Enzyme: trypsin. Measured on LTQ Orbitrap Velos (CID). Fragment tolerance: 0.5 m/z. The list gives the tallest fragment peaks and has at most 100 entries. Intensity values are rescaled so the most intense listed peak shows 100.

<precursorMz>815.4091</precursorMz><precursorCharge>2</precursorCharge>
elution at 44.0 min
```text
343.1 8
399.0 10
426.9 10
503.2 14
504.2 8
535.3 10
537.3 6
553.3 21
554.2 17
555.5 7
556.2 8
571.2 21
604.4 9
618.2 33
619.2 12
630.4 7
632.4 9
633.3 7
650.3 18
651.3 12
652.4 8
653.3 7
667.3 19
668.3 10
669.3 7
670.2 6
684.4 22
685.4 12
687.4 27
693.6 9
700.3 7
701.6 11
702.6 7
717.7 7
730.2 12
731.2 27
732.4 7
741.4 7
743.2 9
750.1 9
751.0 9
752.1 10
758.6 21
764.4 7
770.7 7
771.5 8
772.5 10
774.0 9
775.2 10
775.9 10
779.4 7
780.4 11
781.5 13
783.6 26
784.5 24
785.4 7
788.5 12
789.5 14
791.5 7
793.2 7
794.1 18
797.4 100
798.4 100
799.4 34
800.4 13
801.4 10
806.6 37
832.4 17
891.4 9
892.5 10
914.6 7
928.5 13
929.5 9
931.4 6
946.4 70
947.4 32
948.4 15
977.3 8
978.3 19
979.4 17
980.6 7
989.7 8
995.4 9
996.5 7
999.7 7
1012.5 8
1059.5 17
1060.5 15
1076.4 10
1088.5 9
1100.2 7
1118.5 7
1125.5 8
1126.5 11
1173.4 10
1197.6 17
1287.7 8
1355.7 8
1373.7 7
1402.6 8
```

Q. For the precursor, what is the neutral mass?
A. The neutral mass is 1628.804 Da, from (m/z − 1.00728) × 2.

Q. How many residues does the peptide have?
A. The peptide has 14 residues.

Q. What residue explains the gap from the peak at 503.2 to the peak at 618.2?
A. Delta = 115.0; match: aspartate (D) (residue mass 115.0).

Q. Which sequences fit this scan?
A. INDNNINTIDDLQK, probability 99%

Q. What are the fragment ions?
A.
- b3, 343.1
- y4, 503.2
- b5, 571.2
- y5, 618.2
- y5 iso1, 619.2
- b6-NH3, 667.3
- b6-NH3 iso1, 668.3
- b6, 684.4
- b6 iso1, 685.4
- b7-H2O, 780.4
- b7, 798.4
- b7 iso1, 799.4
- precursor-H2O(2+), 806.6
- y7, 832.4
- y8-H2O, 928.5
- y8-H2O iso1, 929.5
- y8, 946.4
- y8 iso1, 947.4
- b9-NH3, 995.4
- b9-NH3 iso1, 996.5
- b9, 1012.5
- y9, 1059.5
- y11, 1287.7
- b12, 1355.7
- y12, 1402.6

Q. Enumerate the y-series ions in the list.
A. y4, y5, y7, y8, y9, y11 and y12.

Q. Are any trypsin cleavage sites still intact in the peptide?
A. No site was missed.